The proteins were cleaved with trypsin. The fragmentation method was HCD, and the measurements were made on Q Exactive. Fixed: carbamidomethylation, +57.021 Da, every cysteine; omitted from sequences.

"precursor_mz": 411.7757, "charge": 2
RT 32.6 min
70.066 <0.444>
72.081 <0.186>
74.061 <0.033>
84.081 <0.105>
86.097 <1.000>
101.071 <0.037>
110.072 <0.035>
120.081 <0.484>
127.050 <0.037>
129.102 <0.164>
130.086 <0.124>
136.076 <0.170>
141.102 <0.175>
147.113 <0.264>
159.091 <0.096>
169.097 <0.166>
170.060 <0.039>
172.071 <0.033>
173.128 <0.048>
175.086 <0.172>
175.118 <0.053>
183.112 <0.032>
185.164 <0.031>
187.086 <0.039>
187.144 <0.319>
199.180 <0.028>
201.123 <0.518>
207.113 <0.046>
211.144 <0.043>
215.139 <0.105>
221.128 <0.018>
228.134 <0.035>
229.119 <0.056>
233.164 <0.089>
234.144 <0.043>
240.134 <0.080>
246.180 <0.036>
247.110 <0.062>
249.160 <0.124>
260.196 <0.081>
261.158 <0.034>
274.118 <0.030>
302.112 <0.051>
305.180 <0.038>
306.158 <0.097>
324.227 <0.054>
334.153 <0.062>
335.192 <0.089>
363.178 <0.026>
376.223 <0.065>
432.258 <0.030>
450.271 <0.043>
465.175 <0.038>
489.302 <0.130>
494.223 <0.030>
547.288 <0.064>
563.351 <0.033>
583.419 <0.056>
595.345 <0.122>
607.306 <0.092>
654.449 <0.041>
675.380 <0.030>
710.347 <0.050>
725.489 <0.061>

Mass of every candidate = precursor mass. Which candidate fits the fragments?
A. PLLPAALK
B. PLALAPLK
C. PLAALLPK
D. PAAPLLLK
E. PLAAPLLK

Candidate D. The counts of b and y ions that match are 6 for A, 5 for B, 3 for C, 9 for D and 6 for E.

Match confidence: secure
Ion assignments: 147.113 -> y1, 260.196 -> y2, 583.419 -> y5, 654.449 -> y6, 725.489 -> y7, 169.097 -> b2, 240.134 -> b3, 450.271 -> b5, 563.351 -> b6, 129.102 -> y1-H2O, 130.086 -> y1-NH3, 432.258 -> b5-H2O, 141.102 -> a2, 324.227 -> internal PLL, 70.066 -> imm. P, 84.081 -> imm. K-NH3, 86.097 -> imm. L/I